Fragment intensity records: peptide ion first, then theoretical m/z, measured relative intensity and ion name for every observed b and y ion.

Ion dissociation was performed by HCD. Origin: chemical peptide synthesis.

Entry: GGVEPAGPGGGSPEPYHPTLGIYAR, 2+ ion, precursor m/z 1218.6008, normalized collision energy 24
175.119;6.3 = y1
409.219;10.0 = y3
511.251;6.9 = b6
579.325;13.4 = y5
836.390;4.5 = b11
890.509;47.8 = y8
923.422;12.3 = b12
934.968;17.2 = y18++
963.479;18.7 = y19++
1027.568;13.3 = y9
1047.524;100.0 = y21++
1112.045;9.1 = y22++
1149.517;15.3 = b14
1190.090;5.1 = y24++
1287.684;22.2 = y11
1409.633;6.9 = b16
1513.780;16.0 = y13
1546.692;23.4 = b17
1714.855;5.7 = y16
1744.792;5.9 = b19

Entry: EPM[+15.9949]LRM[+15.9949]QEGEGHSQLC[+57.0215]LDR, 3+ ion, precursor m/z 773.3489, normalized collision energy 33
175.119;42.9 = y1
290.146;3.8 = y2
403.230;4.8 = y3
514.751;27.7 = y8++
543.261;20.9 = y9++
563.261;22.1 = y4
636.294;14.8 = y11++
676.345;25.3 = y5
714.306;3.3 = b12++
804.403;31.3 = y6
891.435;100.0 = y7
1028.494;5.9 = y8
1047.460;4.3 = b8
1271.580;5.2 = y11

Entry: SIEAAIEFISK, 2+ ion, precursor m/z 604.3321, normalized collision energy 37
147.113;40.9 = y1
201.123;100.0 = b2
234.145;77.0 = y2
330.166;26.4 = b3
347.229;42.4 = y3
494.297;56.5 = y4
504.274;16.1 = y9++
623.340;43.9 = y5
736.424;21.9 = y6
807.461;32.9 = y7
878.498;32.3 = y8
1007.541;37.2 = y9

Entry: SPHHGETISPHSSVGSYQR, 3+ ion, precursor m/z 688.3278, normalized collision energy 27
175.119;4.8 = y1
322.151;18.0 = b3
430.206;6.2 = b8++
510.746;5.6 = y9++
559.273;56.7 = y10++
590.778;29.3 = b11++
602.789;19.1 = y11++
610.294;35.9 = y5
634.294;17.5 = b12++
659.331;18.1 = y12++
709.363;14.2 = y6
709.855;5.1 = y13++
796.395;25.4 = y7
802.887;100.0 = y15++
871.416;98.0 = y16++
883.427;45.9 = y8
939.946;18.4 = y17++
946.438;17.3 = b9
1020.486;7.3 = y9
1117.538;17.1 = y10

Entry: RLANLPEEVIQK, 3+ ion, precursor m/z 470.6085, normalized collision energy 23
147.113;2.7 = y1
228.140;1.8 = b4++
244.166;0.4 = y4++
270.192;0.9 = b2
275.171;2.8 = y2
284.682;2.6 = b5++
308.687;0.2 = y5++
333.208;2.5 = b6++
341.230;2.7 = b3
388.255;5.0 = y3
397.730;1.1 = b7++
421.735;100.0 = y7++
455.272;84.7 = b4
462.251;1.4 = b8++
478.277;3.0 = y8++
487.324;5.9 = y4
511.785;1.2 = b9++
568.357;72.8 = b5
616.366;14.3 = y5
745.409;18.8 = y6
794.452;2.3 = b7
842.462;55.3 = y7
923.495;2.5 = b8
955.546;0.3 = y8
1022.563;1.1 = b9
1135.647;0.3 = b10

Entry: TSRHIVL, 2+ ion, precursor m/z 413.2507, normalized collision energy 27
132.102;9.0 = y1
189.087;0.9 = b2
231.170;25.1 = y2
241.627;11.6 = b4++
298.169;70.0 = b5++
345.188;8.3 = b3
347.703;45.0 = b6++
362.727;0.7 = y6++
482.247;100.0 = b4
595.331;90.5 = b5
637.414;3.3 = y5
694.399;13.6 = b6
724.446;2.7 = y6

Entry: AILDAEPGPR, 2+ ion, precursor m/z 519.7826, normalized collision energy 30
175.119;2.9 = y1
185.128;55.6 = b2
272.172;20.3 = y2
298.213;5.9 = b3
329.193;2.4 = y3
413.239;4.1 = b4
426.246;60.6 = y4
427.722;8.2 = y8++
484.277;3.3 = b5
555.289;13.9 = y5
613.319;0.9 = b6
626.326;40.3 = y6
741.353;64.8 = y7
767.393;1.6 = b8
854.437;100.0 = y8

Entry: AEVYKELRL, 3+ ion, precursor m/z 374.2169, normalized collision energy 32
132.102;5.3 = y1
201.087;25.0 = b2
201.147;3.1 = y3++
288.203;25.8 = y2
329.716;19.7 = y5++
401.287;59.2 = y3
411.248;23.9 = y6++
460.782;3.9 = y7++
525.303;4.0 = y8++
530.330;97.6 = y4
658.425;100.0 = y5
821.488;70.8 = y6

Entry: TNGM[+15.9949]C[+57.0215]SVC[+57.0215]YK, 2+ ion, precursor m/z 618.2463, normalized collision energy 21
147.113;54.0 = y1
216.098;84.1 = b2
273.119;17.1 = b3
310.176;45.3 = y2
420.155;26.0 = b4
470.207;43.9 = y3
510.701;44.0 = y8++
567.722;22.8 = y9++
569.275;23.7 = y4
816.338;42.1 = y6
1020.395;100.0 = y8

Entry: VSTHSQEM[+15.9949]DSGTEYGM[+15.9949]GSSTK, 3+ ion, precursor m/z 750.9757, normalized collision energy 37
147.113;27.5 = y1
187.108;20.0 = b2
248.160;23.2 = y2
335.193;37.2 = y3
385.177;8.1 = b7++
422.225;28.3 = y4
425.214;28.4 = b4
458.695;10.5 = b8++
479.246;65.0 = y5
512.246;18.2 = b5
516.209;13.9 = b9++
559.725;13.6 = b10++
626.281;18.6 = y6
640.305;37.0 = b6
683.303;100.0 = y7
769.348;60.1 = b7
846.366;83.6 = y8
916.383;16.9 = b8
975.409;38.4 = y9
1031.410;26.9 = b9
1076.456;15.7 = y10
1118.442;13.3 = b10
1133.478;17.4 = y11
1175.463;7.5 = b11

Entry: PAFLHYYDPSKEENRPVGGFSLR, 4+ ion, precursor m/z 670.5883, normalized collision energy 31
169.097;20.9 = b2
175.119;7.6 = y1
283.658;2.0 = b5++
316.166;17.1 = b3
365.190;2.8 = b6++
416.737;1.1 = y8++
429.250;4.8 = b4
446.721;1.3 = b7++
496.935;6.9 = y13+++
504.235;9.7 = b8++
525.946;4.4 = y14+++
551.809;10.4 = y10++
558.297;100.0 = y15+++
566.309;10.6 = b5
596.639;3.5 = y16+++
616.331;8.8 = y11++
616.629;2.0 = b15+++
650.994;2.3 = y17+++
660.325;1.5 = b11++
680.852;23.4 = y12++
705.348;9.4 = y18+++
729.372;5.8 = b6
735.415;1.4 = y7
744.900;13.4 = y13++
751.035;22.6 = y19+++
788.416;11.2 = y14++
788.729;7.8 = y20+++
832.468;4.8 = y8
836.942;26.2 = y15++
837.752;10.7 = y21+++
861.431;11.9 = y22+++
892.435;2.8 = b7
894.455;4.5 = y16++
975.987;6.8 = y17++
1007.462;21.1 = b8
1057.519;4.8 = y18++

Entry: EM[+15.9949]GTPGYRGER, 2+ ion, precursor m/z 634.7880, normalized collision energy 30
175.119;65.7 = y1
277.085;9.0 = b2
361.183;10.6 = y3
417.714;47.8 = y7++
496.749;27.9 = y9++
570.267;100.0 = y10++
834.422;31.5 = y7
992.491;10.8 = y9
1094.457;31.0 = b10